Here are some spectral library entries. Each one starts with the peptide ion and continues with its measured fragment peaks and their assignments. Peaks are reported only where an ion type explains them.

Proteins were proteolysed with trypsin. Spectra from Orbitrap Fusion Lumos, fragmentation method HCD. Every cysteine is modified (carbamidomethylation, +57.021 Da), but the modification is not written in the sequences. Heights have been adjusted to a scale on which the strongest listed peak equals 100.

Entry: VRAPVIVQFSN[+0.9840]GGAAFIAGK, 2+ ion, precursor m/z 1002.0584
[120.081,36] <F immonium>
[129.103,27] <y1-H2O>
[130.087,12] <y1-NH3>
[147.113,24] <y1>
[186.124,14] <y2-H2O>
[204.135,70] <y2>
[239.150,13] <b2-NH3>
[256.177,10] <b2>
[275.172,100] <y3>
[327.214,10] <b3>
[332.196,10] <int. AFI>
[388.256,38] <y4>
[523.337,18] <b5>
[535.326,27] <y5>
[606.364,12] <y6>
[636.422,33] <b6>
[663.861,11] <b13^2+>
[699.383,19] <b14^2+>
[734.901,26] <b15^2+>
[791.444,44] <y9>
[808.436,9] <b16^2+>
[863.551,35] <b8>
[906.478,12] <y10>
[993.056,10] <precursor-H2O^2+>
[1010.620,27] <b9>
[1097.651,23] <b10>
[1140.571,12] <y12>
[1212.677,94] <b11>
[1268.627,9] <y13>
[1397.760,13] <b14>
[1440.803,15] <a15>
[1468.796,37] <b15>
[1587.874,19] <a16>
[1615.865,43] <b16>
[1700.956,22] <a17>
[1728.952,20] <b17>
[1729.948,24] <y18-H2O>
Confidence: very high